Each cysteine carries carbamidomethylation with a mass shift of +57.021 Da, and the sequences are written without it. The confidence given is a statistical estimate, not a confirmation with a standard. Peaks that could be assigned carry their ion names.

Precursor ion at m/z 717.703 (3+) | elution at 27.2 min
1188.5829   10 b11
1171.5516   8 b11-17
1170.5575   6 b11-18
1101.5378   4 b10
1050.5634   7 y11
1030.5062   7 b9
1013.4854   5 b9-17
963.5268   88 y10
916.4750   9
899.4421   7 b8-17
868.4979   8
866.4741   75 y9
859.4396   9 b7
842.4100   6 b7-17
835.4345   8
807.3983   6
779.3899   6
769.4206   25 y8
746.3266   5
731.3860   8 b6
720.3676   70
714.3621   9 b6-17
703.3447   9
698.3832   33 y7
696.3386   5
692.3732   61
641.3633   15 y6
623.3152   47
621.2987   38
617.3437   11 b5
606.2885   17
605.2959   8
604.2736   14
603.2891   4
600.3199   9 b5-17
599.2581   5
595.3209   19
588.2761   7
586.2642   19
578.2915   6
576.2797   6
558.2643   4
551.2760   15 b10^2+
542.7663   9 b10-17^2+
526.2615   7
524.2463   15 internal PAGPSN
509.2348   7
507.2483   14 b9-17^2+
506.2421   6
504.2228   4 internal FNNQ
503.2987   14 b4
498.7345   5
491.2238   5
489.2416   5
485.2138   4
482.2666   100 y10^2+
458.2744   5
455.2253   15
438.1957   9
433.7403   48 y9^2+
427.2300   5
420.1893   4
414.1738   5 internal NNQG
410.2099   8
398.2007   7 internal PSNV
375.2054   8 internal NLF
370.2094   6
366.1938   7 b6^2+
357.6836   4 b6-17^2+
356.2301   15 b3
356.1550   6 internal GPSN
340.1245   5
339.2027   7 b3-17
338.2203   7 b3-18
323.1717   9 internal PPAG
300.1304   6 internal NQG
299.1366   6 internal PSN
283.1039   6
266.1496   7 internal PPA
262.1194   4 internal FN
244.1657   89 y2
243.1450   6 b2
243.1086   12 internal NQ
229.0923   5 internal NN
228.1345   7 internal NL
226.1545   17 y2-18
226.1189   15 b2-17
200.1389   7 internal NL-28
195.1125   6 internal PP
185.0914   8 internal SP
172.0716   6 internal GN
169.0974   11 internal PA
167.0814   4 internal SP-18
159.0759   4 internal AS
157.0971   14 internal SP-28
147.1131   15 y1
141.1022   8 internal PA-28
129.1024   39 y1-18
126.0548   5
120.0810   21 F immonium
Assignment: KNLFNNQGNASPPAGPSNVPK (secure)
PTMs: none; Molecular formula: C93H147N29O30; Calculated monoisotopic mass: 2150.0869 Da; Matched intensity: 66%; Backbone bonds with an ion: 15 of 20; Stretches of unproven order: K1-N2, G8-N9, P16-V19

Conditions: Conditions of this sample: run type: standard. The method of fragmentation was HCD. The peptides are synthetic standards.